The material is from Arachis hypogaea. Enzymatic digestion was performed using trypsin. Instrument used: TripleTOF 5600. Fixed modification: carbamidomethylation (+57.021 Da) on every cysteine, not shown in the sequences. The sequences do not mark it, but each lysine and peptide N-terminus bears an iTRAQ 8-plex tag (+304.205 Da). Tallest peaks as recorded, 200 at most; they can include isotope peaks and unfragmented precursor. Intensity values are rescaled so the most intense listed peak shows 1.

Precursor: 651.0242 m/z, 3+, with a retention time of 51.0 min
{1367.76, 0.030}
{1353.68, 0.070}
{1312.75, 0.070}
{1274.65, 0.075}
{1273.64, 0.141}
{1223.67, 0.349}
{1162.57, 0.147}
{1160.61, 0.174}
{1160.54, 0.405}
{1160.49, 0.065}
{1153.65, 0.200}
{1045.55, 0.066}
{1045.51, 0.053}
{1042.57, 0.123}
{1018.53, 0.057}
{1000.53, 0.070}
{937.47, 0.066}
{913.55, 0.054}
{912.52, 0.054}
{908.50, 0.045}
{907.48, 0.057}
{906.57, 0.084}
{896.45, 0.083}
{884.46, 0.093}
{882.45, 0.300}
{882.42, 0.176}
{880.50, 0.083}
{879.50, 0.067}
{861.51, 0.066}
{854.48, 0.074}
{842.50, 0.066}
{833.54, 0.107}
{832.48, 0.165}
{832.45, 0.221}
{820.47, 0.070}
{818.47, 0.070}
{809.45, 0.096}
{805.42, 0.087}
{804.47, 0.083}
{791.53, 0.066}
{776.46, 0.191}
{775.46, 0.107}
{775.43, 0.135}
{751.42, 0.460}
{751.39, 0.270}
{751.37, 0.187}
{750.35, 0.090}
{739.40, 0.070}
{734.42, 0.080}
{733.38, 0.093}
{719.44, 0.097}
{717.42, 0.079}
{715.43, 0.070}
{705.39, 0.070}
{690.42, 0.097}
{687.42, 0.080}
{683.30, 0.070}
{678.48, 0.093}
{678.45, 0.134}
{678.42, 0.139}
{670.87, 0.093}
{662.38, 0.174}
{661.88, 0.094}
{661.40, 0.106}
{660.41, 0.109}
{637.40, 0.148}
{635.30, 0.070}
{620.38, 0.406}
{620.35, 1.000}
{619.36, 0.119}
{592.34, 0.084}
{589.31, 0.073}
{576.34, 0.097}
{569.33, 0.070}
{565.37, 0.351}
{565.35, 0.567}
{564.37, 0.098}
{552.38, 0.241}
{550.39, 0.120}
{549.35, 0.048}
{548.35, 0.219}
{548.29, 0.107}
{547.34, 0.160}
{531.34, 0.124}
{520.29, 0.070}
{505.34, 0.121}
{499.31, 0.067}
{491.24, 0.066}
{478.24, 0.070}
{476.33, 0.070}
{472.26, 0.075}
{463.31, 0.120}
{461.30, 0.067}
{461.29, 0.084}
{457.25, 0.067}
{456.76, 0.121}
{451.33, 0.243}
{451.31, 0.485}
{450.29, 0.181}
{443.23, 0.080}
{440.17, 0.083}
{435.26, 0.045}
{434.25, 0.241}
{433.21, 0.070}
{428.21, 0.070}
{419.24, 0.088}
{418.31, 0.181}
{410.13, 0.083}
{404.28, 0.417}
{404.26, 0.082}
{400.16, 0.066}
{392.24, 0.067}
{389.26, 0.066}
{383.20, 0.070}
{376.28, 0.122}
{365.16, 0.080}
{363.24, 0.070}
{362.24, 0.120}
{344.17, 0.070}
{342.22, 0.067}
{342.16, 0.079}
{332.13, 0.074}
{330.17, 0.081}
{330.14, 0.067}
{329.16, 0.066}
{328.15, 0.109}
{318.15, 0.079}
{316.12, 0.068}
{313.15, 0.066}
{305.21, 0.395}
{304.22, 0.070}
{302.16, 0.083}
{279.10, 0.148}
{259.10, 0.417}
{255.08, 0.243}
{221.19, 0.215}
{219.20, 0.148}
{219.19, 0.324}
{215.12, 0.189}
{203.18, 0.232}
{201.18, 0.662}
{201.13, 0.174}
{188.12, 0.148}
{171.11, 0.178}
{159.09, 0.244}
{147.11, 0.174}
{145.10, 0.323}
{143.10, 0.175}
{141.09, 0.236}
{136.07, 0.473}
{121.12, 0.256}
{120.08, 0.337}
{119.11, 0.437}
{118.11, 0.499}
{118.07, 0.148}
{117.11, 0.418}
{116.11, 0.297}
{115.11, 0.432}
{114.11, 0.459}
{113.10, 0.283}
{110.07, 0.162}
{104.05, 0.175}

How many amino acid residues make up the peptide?
Number of residues: 11.

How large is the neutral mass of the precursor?
1950.051 Da, the result of (m/z minus 1.00728) times 3.

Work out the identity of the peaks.
451.31 y(1) +K, 565.35 y(2) +N, 678.45 y(3) +I, 791.53 y(4) +L, 906.57 y(5) +D, 404.28 b(1) +V, 505.34 b(2) +T, 620.35 b(3) +D, 751.39 b(4) +M, 882.45 b(5) +M, 1045.51 b(6) +Y, 1160.54 b(7) +D, 733.38 b(4)-18, 376.28 a(1), 104.05 immonium M, 136.07 immonium Y, 305.21 tag ion, 113.10 tag reporter, 114.11 tag reporter, 115.11 tag reporter, 116.11 tag reporter, 117.11 tag reporter, 118.11 tag reporter, 119.11 tag reporter, 121.12 tag reporter

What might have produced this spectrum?
VTDMMYDLINK
Estimated probability: 99%

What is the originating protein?
ACT domain-containing protein (Ahy_B03g068763, A0A445AAT5), residues 132 to 142; the same sequence is also encoded elsewhere (other genes: 1).